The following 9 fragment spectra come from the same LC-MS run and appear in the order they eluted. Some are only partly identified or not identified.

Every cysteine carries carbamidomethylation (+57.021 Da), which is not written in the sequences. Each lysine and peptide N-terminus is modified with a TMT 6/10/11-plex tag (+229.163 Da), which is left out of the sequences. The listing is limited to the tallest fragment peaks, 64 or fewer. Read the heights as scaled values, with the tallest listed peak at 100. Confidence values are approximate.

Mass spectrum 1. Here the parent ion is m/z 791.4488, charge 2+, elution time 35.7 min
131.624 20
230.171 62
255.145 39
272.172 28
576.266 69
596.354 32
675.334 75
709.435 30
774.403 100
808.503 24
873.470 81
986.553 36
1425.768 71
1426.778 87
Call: GCEVVVIPAGVPR
P(correct): 99%
Elemental formula: C67[13C]4H121N18[15N]O19S
Matched intensity: 76%
Backbone bonds with an ion: 6 of 12
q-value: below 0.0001
Protein: Malate dehydrogenase (mdh2, Q7T334)
Position in protein: 91-103
Taxon: Danio rerio
Measured neutral mass: 1580.883 Da
Peaks accounted for:
272.172	y(2)
596.354	y(6)
709.435	y(7)
808.503	y(8)
576.266	b(3)
675.334	b(4)
774.403	b(5)
873.470	b(6)
986.553	b(7)
255.145	y(2)-NH3
230.171	cleaved tag

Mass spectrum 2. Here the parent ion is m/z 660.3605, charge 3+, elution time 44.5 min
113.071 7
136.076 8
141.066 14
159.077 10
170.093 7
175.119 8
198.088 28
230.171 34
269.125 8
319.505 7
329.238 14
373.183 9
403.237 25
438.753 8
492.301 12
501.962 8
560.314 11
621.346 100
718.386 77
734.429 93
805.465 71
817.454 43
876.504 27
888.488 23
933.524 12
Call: VYELAAGGTAVGTGLNTR
P(correct): 99%
Elemental formula: C83[13C]4H144N23[15N]O28
Matched intensity: 85%
Backbone bonds with an ion: 12 of 17
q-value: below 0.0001
Protein: Fumarate hydratase, mitochondrial (fh, Q7SX99)
Position in protein: 268-285
Taxon: Danio rerio
Measured neutral mass: 1978.060 Da
Peaks accounted for:
175.119	y(1)
560.314	y(5)
718.386	y(7)
817.454	y(8)
888.488	y(9)
329.238	b(1)
492.301	b(2)
621.346	b(3)
734.429	b(4)
805.465	b(5)
876.504	b(6)
933.524	b(7)
373.183	y(3)-NH3
141.066	int. GT-H2O
159.077	int. GT
136.076	imm. Y
230.171	cleaved tag

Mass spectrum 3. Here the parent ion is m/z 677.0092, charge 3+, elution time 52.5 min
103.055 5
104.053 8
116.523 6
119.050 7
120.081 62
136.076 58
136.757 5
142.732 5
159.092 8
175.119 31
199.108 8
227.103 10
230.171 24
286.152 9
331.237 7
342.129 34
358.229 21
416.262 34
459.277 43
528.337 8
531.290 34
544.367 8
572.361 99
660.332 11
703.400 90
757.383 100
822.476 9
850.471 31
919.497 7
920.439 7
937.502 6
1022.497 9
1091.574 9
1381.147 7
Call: QTLMFSATYPEDIQR
P(correct): 99%
Elemental formula: C87[13C]4H142N21[15N]O28S
Matched intensity: 91%
Backbone bonds with an ion: 11 of 14
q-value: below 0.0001
Protein: Probable ATP-dependent RNA helicase DDX4 isoform X1 (ddx4, A0AC58GIH0)
Position in protein: 545-559
Taxon: Danio rerio
Measured neutral mass: 2028.006 Da
Peaks accounted for:
175.119	y(1)
416.262	y(3)
531.290	y(4)
660.332	y(5)
757.383	y(6)
358.229	b(1)
459.277	b(2)
572.361	b(3)
703.400	b(4)
850.471	b(5)
937.502	b(6)
286.152	y(2)-NH3
919.497	b(6)-H2O
1091.574	b(8)-H2O
544.367	a(3)
822.476	a(5)
199.108	int. PE-CO
227.103	int. PE
342.129	int. PED
104.053	imm. M
120.081	imm. F
136.076	imm. Y
230.171	cleaved tag

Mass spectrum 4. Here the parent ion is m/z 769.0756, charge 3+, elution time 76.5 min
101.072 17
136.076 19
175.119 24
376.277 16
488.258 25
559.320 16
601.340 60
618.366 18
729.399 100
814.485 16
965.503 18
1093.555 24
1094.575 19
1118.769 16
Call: EELQLLQEQGSYVGEVVR
P(correct): 90%
Elemental formula: C98[13C]4H166N25[15N]O34
Matched intensity: 78%
Backbone bonds with an ion: 7 of 17
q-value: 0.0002
Protein: 26S proteasome regulatory subunit 8 (psmc5, Q6AZC1)
Position in protein: 61-78
Taxon: Danio rerio
Measured neutral mass: 2304.205 Da
Peaks accounted for:
175.119	y(1)
559.320	y(5)
965.503	y(9)
1093.555	y(10)
488.258	b(2)
601.340	b(3)
729.399	b(4)
101.072	imm. Q
136.076	imm. Y

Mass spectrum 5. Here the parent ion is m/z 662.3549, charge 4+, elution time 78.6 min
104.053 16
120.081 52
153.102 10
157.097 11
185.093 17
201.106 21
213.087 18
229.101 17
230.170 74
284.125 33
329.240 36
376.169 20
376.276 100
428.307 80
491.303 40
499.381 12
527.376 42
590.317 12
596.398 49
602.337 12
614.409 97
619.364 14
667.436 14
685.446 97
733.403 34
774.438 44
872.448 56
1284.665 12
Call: VVVSAPSPDAPMFVMGVNQDK
P(correct): 90%
Elemental formula: C112[13C]8H194N26[15N]2O34S2
Matched intensity: 87%
Backbone bonds with an ion: 9 of 20
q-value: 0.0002
Protein: Glyceraldehyde-3-phosphate dehydrogenase 2 (gapdh-2, Q5MJ86)
Position in protein: 118-138
Taxon: Danio rerio
Measured neutral mass: 2645.390 Da
Peaks accounted for:
376.276	y(1)
491.303	y(2)
619.364	y(3)
733.403	y(4)
329.240	b(1)
428.307	b(2)
527.376	b(3)
614.409	b(4)
685.446	b(5)
602.337	y(3)-NH3
596.398	b(4)-H2O
667.436	b(5)-H2O
499.381	a(3)
157.097	int. GV
185.093	int. PS
201.106	int. PM-CO
213.087	int. PD
229.101	int. PM
284.125	int. PDA
376.169	int. PMF
104.053	imm. M
120.081	imm. F
230.170	cleaved tag

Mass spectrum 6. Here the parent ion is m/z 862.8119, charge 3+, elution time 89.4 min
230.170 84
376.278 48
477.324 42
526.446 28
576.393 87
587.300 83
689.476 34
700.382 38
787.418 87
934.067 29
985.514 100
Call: NQDLSPTPSEQASILSLVTK
P(correct): 90%
Elemental formula: C107[13C]8H194N26[15N]2O38
Matched intensity: 91%
Backbone bonds with an ion: 8 of 19
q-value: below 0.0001
Protein: Interleukin enhancer-binding factor 2 homolog (ilf2, Q6NZ06)
Position in protein: 61-80
Taxon: Danio rerio
Measured neutral mass: 2585.414 Da
Peaks accounted for:
376.278	y(1)
477.324	y(2)
576.393	y(3)
689.476	y(4)
587.300	b(3)
700.382	b(4)
787.418	b(5)
985.514	b(7)
230.170	cleaved tag

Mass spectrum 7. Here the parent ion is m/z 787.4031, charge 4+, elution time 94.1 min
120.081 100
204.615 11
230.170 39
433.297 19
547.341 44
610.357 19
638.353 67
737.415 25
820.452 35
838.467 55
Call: GFGFVTFENPDDAKDALEGMNGK
P(correct): 60%
Measured neutral mass: 3145.583 Da
Peaks accounted for:
433.297	y(2)
547.341	y(3)
638.353	b(4)
737.415	b(5)
838.467	b(6)
820.452	b(6)-H2O
610.357	a(4)
120.081	imm. F
230.170	cleaved tag

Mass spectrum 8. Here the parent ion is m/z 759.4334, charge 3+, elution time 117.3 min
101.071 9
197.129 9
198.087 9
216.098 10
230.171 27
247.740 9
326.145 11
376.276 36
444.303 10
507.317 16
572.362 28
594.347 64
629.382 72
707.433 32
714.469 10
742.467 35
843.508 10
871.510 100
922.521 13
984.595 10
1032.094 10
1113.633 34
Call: TLQGLEIELQSQLSMK
P(correct): 75%
Other contenders: TIQGLEIELQSQLSMK (20%)
Measured neutral mass: 2275.278 Da
Peaks accounted for under the best match:
376.276	y(1)
507.317	y(2)
594.347	y(3)
707.433	y(4)
922.521	y(6)
444.303	b(2)
572.362	b(3)
629.382	b(4)
742.467	b(5)
871.510	b(6)
984.595	b(7)
1113.633	b(8)
714.469	a(5)
198.087	int. QS-H2O
216.098	int. QS
101.071	imm. Q
230.171	cleaved tag

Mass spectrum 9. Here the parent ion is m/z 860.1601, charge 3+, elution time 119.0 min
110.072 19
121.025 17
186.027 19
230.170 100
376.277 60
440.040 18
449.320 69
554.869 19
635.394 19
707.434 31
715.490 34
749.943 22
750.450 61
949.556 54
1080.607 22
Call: AGKPIICATQMLESMIK
P(correct): 90%
Elemental formula: C105[13C]12H203N24[15N]3O30S3
Matched intensity: 61%
Backbone bonds with an ion: 6 of 16
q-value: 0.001
Protein: Pyruvate kinase PKM isoform X1 (pkma, A0AC58HSQ6)
Position in protein: 344-360
Taxon: Danio rerio
Measured neutral mass: 2577.458 Da
Peaks accounted for:
376.277	y(1)
707.434	y(4)
949.556	y(6)
1080.607	y(7)
715.490	b(3)
635.394	b(8)²⁺
749.943	b(10)²⁺
230.170	cleaved tag

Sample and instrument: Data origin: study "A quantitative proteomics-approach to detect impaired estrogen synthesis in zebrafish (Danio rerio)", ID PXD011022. The sample analysed here came from Danio rerio. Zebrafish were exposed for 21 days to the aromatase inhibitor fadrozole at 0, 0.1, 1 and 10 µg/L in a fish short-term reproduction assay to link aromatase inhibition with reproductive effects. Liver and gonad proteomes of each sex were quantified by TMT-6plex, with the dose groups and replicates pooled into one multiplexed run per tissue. Sample conditions: material: testis; time: 21 days exposure. Protein digestion was performed with trypsin. Acquisition was done on Q Exactive.